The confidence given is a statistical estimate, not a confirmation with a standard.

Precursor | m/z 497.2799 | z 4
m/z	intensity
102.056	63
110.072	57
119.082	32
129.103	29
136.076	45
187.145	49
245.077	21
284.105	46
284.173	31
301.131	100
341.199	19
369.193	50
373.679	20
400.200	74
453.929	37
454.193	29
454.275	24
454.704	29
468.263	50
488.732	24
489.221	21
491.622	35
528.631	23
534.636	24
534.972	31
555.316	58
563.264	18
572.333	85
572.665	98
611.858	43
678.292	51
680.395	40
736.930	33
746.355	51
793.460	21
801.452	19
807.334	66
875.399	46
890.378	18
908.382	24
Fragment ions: 555.32 y9^2+, 611.86 y10^2+, 680.40 y11^2+, 453.93 y11^3+, 736.93 y12^2+, 491.62 y12^3+, 801.45 y13^2+, 534.64 y13^3+, 572.33 y14^3+, 102.06 Imm-E, 110.07 Imm-H, 534.97 y13^3+ iso1, 572.67 y14^3+ iso1
Best candidate: DGVLELHLPRQEKAQPR
Posterior probability: 90%
PTMs: none
Molecular formula: C86H144N28O26
Calculated monoisotopic mass: 1985.0807 Da
Precursor mass error: +4.9 ppm
Bonds covered: 6 of 16
Protein: Molecular chaperone Hsp20 (C3Y92_04350, A0A4P6HHB9)

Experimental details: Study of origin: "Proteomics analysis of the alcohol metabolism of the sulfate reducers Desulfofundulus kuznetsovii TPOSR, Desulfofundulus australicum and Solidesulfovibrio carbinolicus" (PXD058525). Experimental condition: material: cells; genotype: wild type; treatment: electron donor: methanol; dose: 20 mM; medium: sulfate basal medium with cobalt and vitamin B12; time: mid-exponential phase. enzyme=trypsin. The measurements used Orbitrap Exploris 480 as the mass spectrometer and HCD for fragmentation.